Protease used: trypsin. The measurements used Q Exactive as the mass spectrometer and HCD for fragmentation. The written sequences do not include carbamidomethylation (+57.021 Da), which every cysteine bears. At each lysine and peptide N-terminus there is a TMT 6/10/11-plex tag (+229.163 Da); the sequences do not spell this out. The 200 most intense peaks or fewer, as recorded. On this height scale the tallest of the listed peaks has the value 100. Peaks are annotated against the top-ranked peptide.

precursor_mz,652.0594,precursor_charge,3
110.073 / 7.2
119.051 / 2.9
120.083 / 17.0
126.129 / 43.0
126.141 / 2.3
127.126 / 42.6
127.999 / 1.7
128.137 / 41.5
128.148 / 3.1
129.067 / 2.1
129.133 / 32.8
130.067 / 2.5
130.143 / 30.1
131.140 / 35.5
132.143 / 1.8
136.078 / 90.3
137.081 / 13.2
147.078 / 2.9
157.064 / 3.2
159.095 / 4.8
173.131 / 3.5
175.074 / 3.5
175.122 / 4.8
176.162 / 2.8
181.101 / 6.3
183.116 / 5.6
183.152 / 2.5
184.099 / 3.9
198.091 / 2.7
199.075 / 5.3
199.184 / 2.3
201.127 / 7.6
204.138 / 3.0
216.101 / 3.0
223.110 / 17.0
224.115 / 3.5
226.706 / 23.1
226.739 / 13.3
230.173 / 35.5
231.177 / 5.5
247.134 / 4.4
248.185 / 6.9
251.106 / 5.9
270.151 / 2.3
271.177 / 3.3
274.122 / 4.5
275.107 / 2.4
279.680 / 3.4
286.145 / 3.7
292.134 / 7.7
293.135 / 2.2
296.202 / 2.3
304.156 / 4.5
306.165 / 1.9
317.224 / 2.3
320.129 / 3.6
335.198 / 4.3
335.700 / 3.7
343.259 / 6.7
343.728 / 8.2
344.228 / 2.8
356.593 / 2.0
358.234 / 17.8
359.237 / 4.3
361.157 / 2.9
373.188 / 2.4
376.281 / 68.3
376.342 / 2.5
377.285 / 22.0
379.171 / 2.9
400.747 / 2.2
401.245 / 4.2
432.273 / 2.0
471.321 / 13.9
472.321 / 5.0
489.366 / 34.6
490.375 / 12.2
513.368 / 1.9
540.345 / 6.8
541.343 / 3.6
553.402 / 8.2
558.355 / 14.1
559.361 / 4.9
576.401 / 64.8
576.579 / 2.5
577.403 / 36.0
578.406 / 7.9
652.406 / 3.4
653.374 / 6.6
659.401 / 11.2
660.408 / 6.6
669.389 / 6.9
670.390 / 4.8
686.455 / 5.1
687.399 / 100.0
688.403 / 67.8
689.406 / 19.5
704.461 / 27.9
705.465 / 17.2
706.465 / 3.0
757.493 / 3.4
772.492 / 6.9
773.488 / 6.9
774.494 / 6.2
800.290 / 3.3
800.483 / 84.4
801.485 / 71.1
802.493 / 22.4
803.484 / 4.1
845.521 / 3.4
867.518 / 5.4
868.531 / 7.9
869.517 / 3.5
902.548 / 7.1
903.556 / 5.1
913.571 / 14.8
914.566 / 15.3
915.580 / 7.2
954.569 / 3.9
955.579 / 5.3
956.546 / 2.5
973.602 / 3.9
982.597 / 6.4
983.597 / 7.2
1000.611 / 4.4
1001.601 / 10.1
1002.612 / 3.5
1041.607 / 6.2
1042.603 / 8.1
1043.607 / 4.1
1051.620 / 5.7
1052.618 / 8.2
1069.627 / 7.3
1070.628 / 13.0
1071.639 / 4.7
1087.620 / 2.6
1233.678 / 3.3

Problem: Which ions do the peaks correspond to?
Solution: 376.281 y1+; 489.366 y2+; 576.401 y3+; 704.461 y4+; 867.518 y5+; 954.569 y6+; 1041.607 y7+; 358.234 b1+; 471.321 b2+; 558.355 b3+; 687.399 b4+; 800.483 b5+; 913.571 b6+; 1000.611 b7+; 686.455 y4-H2O+; 343.728 y4-H2O++; 540.345 b3-H2O+; 669.389 b4-H2O+; 982.597 b7-H2O+; 1069.627 b8-H2O+; 1233.678 b9-NH3+; 659.401 a4+; 772.492 a5+; 147.078 int. SS-CO; 157.064 int. SS-H2O; 173.131 int. LS-CO; 175.074 int. SS; 183.116 int. LS-H2O; 198.091 int. QS-H2O; 201.127 int. LS; 216.101 int. QS; 223.110 int. SY-CO; 251.106 int. SY; 292.134 int. YQ; 361.157 int. SYQ-H2O; 379.171 int. SYQ; 401.245 int. LISS; 136.078 imm(Y); 230.173 whole tag; 126.129 reporter ion; 127.126 reporter ion; 128.137 reporter ion; 129.133 reporter ion; 130.143 reporter ion; 131.140 reporter ion; 132.143 reporter ion isotope; 137.081 imm(Y) isotope; 224.115 int. SY-CO isotope; 231.177 whole tag isotope; 293.135 int. YQ isotope; 344.228 y4-H2O++ isotope; 359.237 b1+ isotope; 377.285 y1+ isotope; 472.321 b2+ isotope; 490.375 y2+ isotope; 541.343 b3-H2O+ isotope; 559.361 b3+ isotope; 577.403 y3+ isotope; 578.406 y3+ 2nd isotope; 660.408 a4+ isotope; 670.390 b4-H2O+ isotope; 688.403 b4+ isotope; 689.406 b4+ 2nd isotope; 705.465 y4+ isotope; 706.465 y4+ 2nd isotope; 773.488 a5+ isotope; 774.494 a5+ 2nd isotope; 801.485 b5+ isotope; 802.493 b5+ 2nd isotope; 803.484 b5+ 3rd isotope; 914.566 b6+ isotope; 915.580 b6+ 2nd isotope; 983.597 b7-H2O+ isotope; 1042.603 y7+ isotope; 1043.607 y7+ 2nd isotope

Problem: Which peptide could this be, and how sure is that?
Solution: QLSELISSYQSLK
Estimated probability: 0.99

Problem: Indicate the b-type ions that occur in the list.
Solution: b1, b2, b3, b4, b5, b6 and b7.

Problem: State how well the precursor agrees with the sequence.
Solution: With a calculated m/z of 652.0469, the error comes to +19.2 ppm.